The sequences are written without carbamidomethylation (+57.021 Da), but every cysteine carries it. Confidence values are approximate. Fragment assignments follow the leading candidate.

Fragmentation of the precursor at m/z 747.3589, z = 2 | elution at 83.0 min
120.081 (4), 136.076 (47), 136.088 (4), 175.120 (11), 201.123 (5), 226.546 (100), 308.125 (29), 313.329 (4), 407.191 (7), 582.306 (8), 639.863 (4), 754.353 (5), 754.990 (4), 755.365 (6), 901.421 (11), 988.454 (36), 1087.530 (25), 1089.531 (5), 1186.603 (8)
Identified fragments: 120.081 -> imm F, 136.076 -> imm Y, 175.120 -> y1, 308.125 -> b3, 407.191 -> b4, 582.306 -> y4, 754.353 -> y6, 901.421 -> y7, 988.454 -> y8, 1087.530 -> y9, 1186.603 -> y10
ID: SGYVVSFGDMLYR
How sure: 0.99
Other possibilities: none
Modified residues: none
Precursor error: +0.8 ppm
Neutral mass: 1492.703 Da
Order not shown by the fragments: S1-Y3, G8-D9, M10-Y12

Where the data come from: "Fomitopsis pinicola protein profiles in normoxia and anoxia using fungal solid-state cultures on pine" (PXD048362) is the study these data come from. Organism(s): Fomitopsis pinicola. For digestion, trypsin was used. The mass spectrometer was Orbitrap Exploris 480.